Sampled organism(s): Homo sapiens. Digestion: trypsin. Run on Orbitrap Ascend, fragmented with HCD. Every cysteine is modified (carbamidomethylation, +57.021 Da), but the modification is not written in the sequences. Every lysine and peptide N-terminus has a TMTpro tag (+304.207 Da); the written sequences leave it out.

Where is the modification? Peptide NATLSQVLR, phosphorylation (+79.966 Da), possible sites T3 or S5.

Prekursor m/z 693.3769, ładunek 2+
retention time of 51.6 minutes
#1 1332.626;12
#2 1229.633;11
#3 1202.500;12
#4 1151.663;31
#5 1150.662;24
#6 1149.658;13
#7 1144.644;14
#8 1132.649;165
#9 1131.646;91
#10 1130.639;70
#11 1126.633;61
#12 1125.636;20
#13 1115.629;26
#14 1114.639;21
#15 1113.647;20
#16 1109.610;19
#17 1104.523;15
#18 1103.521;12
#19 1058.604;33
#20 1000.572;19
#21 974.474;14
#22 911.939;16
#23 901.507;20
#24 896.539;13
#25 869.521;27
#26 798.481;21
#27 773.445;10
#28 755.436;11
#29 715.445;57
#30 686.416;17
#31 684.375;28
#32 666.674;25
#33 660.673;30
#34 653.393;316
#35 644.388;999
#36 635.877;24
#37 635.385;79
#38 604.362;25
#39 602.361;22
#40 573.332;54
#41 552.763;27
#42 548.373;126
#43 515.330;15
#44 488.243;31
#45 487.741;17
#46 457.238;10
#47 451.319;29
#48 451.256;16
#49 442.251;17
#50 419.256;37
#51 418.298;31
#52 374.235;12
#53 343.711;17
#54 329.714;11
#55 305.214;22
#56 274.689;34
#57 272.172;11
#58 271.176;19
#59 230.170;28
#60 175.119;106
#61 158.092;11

y5 at 602.361 and y6 at 715.445 can be matched with the modification on T3, but not with it on S5. The site is T3, and the peptide is written NAT[+79.9663]LSQVLR.

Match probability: 99%
What each peak is: 158.092 is y1-NH3; 175.119 is y1; 271.176 is y2-NH3; 305.214 is whole tag; 419.256 is b1; 515.330 is y4; 573.332 is b3-H3PO4; 602.361 is y5; 644.388 is precursor-H3PO4 2+; 684.375 is precursor-H2O 2+; 686.416 is b4-H3PO4; 715.445 is y6; 773.445 is b5-H3PO4; 798.481 is y7-H3PO4; 869.521 is y8-H3PO4; 901.507 is b6-H3PO4; 1000.572 is b7-H3PO4; 1113.647 is b8-H3PO4